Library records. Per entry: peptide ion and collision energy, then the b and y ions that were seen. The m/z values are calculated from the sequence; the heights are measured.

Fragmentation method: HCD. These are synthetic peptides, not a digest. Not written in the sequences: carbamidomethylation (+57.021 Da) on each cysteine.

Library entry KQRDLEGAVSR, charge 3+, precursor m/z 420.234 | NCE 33
565.799   100 "y10^2+", 489.278   75 "y5", 618.321   26 "y6", 361.219   25 "y3", 262.151   22 "y2", 175.119   20 "y1", 501.770   15 "y9^2+", 432.257   14 "y4"
528.289   11 "b4", 264.648   10 "b4^2+", 731.405   10 "y7", 846.432   6 "y8", 385.711   4 "b6^2+", 414.222   4 "b7^2+", 321.190   3 "b5^2+", 449.741   3 "b8^2+"
827.437   2 "b7", 641.373   2 "b5", 413.262   2 "b3", 898.474   2 "b8", 181.113   1 "y3^2+", 216.632   1 "y4^2+"

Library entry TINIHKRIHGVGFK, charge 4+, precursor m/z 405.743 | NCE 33
589.849   100 "y10^2+", 147.113   77 "y1", 507.293   58 "y5", 469.277   53 "y12^3+", 521.319   48 "y9^2+", 393.568   43 "y10^3+", 351.203   27 "y3", 703.412   24 "y12^2+"
646.391   20 "y11^2+", 506.972   20 "y13^3+", 450.271   19 "y4", 215.139   18 "b2", 431.263   16 "y11^3+", 457.272   14 "y8^2+", 294.181   9 "y2", 913.537   8 "y8"
644.352   5 "y6", 757.436   5 "y7", 663.891   4 "b12^2+", 329.182   4 "b3", 305.184   4 "y8^3+", 322.679   4 "y6^2+"

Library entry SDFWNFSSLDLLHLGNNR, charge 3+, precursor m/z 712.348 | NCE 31
710.369   100 "y6", 460.226   65 "y4", 669.860   63 "y12^2+", 743.394   60 "y13^2+", 573.310   56 "y5", 800.416   56 "y14^2+", 350.135   40 "b3", 823.453   39 "y7"
1051.564   39 "y9", 203.066   26 "b2", 936.537   24 "y8", 626.344   19 "y11^2+", 355.688   19 "y6^2+", 893.455   19 "y15^2+", 175.119   18 "y1", 1338.712   16 "y12"
1251.680   16 "y11", 536.214   15 "b4", 1164.648   15 "y10", 526.286   13 "y9^2+", 468.772   11 "y8^2+", 582.828   9 "y10^2+", 650.257   7 "b5", 289.162   6 "y2"

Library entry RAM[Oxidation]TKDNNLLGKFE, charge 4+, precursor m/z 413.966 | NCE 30
480.245   100 "y4", 474.222   70 "b8^2+", 593.329   60 "y5", 476.229   51 "b4", 295.129   51 "y2", 417.200   32 "b7^2+", 375.181   24 "b3", 423.224   16 "y3"
148.060   12 "y1", 228.146   7 "b2", 530.764   5 "b9^2+", 360.179   5 "b6^2+", 297.168   5 "y5^2+", 604.324   5 "b5", 188.094   4 "b3^2+", 719.350   3 "b6"
706.413   2 "y6"

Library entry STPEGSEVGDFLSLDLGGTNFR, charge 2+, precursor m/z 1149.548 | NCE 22
1055.508   100 "y20^2+", 1079.548   25 "y10", 1511.749   18 "y14", 879.432   18 "y8", 651.321   17 "y6", 787.347   14 "b8", 764.405   12 "y7", 1192.632   9 "y11"
1219.548   8 "b12", 992.516   7 "y9", 594.299   6 "y5", 1339.700   6 "y12", 1106.464   6 "b11", 1610.817   6 "y15", 688.278   6 "b7", 959.395   5 "b10"
175.119   5 "y1", 1534.691   4 "b15", 436.230   3 "y3", 1454.727   3 "y13", 322.187   3 "y2", 1647.775   3 "b16", 1419.664   3 "b14", 942.460   3 "y18^2+"
1306.580   3 "b13", 844.368   2 "b9", 415.182   2 "b4", 537.278   2 "y4", 559.236   2 "b6", 1739.860   2 "y16", 1883.913   2 "y18", 472.204   2 "b5"
1826.892   1 "y17", 1704.796   1 "b17", 189.087   1 "b2", 1106.032   1 "y21^2+", 913.950   1 "y17^2+", 1761.818   1 "b18"

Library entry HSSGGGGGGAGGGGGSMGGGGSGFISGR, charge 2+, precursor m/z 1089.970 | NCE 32
225.098   100 "b2", 951.464   83 "y11", 1454.644   69 "y18", 175.119   56 "y1", 1954.842   52 "y26", 1340.601   51 "y16", 319.172   50 "y3", 725.296   48 "b10"
837.421   45 "y9", 782.318   43 "b11", 1525.681   42 "y19", 1397.623   39 "y17", 1867.810   38 "y25", 636.346   37 "y6", 1696.746   35 "y22", 654.259   33 "b9"
232.140   32 "y2", 780.400   29 "y8", 540.216   29 "b7"